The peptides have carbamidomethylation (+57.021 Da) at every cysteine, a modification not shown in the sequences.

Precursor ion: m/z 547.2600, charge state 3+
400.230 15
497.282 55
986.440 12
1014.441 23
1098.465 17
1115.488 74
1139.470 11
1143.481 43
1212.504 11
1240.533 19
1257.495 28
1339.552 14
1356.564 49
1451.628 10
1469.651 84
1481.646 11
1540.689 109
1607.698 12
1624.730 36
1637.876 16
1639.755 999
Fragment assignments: 400.230 [y4], 497.282 [y5], 1257.495 [y11], 1356.564 [y12], 1469.651 [y13], 1540.689 [y14], 1143.481 [b10], 1240.533 [b11], 1339.552 [y12-17], 1451.628 [y13-18], 1115.488 [a10], 1639.755 [prec]
Candidates: {"VALVYGQMNEPPGAR plus a potassium ion in place of a proton (+37.956 Da), site not determined": "low"}
Precursor neutral mass: 1638.758 Da

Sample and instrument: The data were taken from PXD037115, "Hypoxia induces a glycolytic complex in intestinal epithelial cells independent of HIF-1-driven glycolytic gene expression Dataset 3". The sample was sourced from Homo sapiens. Digestion: trypsin. For these measurements the instrument was Q Exactive. Processing: isotope clusters collapsed and converted to charge 1; other peaks left as measured.